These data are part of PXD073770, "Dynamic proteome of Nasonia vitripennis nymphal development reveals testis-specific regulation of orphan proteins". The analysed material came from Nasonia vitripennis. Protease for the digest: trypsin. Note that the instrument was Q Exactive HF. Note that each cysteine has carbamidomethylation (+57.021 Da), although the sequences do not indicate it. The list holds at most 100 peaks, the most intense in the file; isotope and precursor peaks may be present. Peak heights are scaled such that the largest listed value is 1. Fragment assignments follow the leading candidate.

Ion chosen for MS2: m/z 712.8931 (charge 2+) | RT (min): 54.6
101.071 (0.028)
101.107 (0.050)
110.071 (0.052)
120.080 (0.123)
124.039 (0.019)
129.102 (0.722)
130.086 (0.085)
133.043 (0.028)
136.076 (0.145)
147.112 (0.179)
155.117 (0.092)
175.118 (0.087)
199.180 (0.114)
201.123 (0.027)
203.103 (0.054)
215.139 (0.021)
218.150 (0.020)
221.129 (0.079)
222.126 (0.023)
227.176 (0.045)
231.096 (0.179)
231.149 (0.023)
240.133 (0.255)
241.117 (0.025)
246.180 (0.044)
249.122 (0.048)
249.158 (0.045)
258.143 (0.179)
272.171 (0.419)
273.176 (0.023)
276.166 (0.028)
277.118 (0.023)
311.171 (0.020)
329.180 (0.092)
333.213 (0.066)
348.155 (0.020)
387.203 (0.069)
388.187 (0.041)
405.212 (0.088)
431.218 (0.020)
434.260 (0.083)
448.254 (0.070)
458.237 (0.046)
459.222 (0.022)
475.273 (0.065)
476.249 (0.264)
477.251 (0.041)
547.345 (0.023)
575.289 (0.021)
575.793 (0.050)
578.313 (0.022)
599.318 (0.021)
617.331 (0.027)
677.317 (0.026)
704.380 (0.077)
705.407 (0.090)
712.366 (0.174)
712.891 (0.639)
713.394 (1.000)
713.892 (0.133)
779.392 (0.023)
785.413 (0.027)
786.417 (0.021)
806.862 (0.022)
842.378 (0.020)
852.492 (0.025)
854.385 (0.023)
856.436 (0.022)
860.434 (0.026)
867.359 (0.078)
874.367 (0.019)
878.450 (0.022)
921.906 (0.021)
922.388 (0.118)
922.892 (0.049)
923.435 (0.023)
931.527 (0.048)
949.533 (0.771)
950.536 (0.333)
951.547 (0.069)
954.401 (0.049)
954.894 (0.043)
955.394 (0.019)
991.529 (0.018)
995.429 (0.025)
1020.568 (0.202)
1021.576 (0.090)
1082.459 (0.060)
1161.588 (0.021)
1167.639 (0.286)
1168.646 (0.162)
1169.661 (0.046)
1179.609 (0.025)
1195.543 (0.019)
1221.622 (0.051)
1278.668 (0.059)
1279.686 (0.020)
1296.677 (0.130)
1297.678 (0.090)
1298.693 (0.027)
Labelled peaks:
- y1 +K, 147.112
- y2 +V, 246.180
- y3 +S, 333.213
- y4 +T, 434.260
- y5 +I, 547.345
- y7 +GT, 705.407
- y8 +F, 852.492
- y9 +P, 949.533
- y9^2, 475.273
- y10 +A, 1020.568
- y11 +F, 1167.639
- y12 +E, 1296.677
- b2 +KE, 258.143
- b3 +F, 405.212
- b4 +A, 476.249
- b8, 878.450
- b9 +I, 991.529
- b11 +TS, 1179.609
- b12 +V, 1278.668
- y1-18, 129.102
- y1-17, 130.086
- y9-18, 931.527
- b2-18, 240.133
- b2-17, 241.117
- b3-18, 387.203
- b3-17, 388.187
- b4-18, 458.237
- b4-17, 459.222
- b8-18, 860.434
- b11-18, 1161.588
- a1, 101.107
- a4, 448.254
- p-17^2, 704.380
- p^2, 712.891
- TI internal, 215.139
- EF-28 internal, 249.122
- EF internal, 277.118
- EFA internal, 348.155
- PFGTIT internal, 617.331
- imm. F, 120.080
- b4 13C, 477.251
- p^2 13C, 713.394
- p^2 13C2, 713.892
- y9 13C, 950.536
- y9 13C2, 951.547
- y10 13C, 1021.576
- y11 13C, 1168.646
- y12 13C, 1297.678
Proposed peptide: KEFAPFGTITSVK - 0.99
Chemical formula: C67H105N15O19
Calculated mass: 1423.7711 Da
Error: +0.4 ppm
Bonds covered: 11 of 12
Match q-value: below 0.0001
From protein: Polyadenylate-binding protein (100113726, A0A7M7J6Q0)
Position in protein: 314-326
Species: Nasonia vitripennis
Precursor neutral mass: 1423.772 Da
Order taken from the database: G7-T8